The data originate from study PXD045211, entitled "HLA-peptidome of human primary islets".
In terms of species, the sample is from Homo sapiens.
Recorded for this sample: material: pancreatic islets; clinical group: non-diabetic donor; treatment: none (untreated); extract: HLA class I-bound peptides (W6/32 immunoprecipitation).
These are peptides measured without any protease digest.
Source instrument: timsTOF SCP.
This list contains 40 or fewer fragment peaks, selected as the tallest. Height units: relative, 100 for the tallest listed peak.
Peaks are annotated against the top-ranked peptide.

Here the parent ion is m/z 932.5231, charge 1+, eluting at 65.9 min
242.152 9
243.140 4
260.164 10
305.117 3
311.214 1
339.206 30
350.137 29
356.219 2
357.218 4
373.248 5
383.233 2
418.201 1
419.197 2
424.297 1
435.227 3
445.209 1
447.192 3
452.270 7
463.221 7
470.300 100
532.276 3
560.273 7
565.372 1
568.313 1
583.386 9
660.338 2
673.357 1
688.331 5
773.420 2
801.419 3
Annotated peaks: 260.164 (y2); 373.248 (y3); 470.300 (y4); 583.386 (y5); 350.137 (b3); 463.221 (b4); 560.273 (b5); 673.357 (b6); 801.419 (b7); 242.152 (y2-H2O); 445.209 (b4-H2O); 435.227 (a4); 532.276 (a5); 773.420 (a7); 339.206 (internal-PLQ)
First choice: DAYIPLQI (firm)
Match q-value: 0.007
Observed mass: 931.516 Da
Stretches of unproven order: D1-Y3